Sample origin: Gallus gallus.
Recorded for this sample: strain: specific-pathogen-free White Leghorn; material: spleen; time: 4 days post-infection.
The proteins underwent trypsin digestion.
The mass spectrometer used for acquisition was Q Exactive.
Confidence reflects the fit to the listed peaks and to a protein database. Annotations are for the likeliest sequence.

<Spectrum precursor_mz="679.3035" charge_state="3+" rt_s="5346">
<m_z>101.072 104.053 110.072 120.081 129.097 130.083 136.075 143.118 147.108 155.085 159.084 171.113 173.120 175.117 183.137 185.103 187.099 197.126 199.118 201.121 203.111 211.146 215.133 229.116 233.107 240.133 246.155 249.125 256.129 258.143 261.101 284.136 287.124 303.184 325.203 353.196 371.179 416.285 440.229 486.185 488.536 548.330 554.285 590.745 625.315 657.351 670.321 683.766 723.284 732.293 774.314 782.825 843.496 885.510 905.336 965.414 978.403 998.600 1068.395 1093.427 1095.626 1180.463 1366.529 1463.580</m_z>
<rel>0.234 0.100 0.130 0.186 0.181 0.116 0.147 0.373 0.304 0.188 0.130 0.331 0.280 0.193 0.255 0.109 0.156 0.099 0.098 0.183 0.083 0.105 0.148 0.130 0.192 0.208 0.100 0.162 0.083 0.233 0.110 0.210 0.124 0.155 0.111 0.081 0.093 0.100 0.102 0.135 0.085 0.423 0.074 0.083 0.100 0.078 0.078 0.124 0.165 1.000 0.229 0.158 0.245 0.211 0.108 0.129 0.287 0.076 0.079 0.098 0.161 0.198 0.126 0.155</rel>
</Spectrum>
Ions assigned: 175.117 [y1]; 554.285 [y4]; 625.315 [y5]; 774.314 [y6]; 978.403 [y8]; 1093.427 [y9]; 1180.463 [y10]; 1366.529 [y12]; 683.766 [y12^2]; 1463.580 [y13]; 732.293 [y13^2]; 782.825 [y14^2]; 171.113 [b2]; 258.143 [b3]; 723.284 [y13-18^2]; 240.133 [b3-18]; 143.118 [a2]; 201.121 [internal LS]; 256.129 [internal TPG]; 486.185 [internal PGESD]; 101.072 [Imm-Q]; 110.072 [Imm-H]; 120.081 [Imm-F]
Sequence: GLSLTTPGESDGFC[Methylthio]ANHQR
Confidence: firm
Theoretical neutral mass: 2034.8888 Da; Mass error: -0.0 ppm; Explained intensity: 46%; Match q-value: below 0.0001; Precursor neutral mass: 2034.889 Da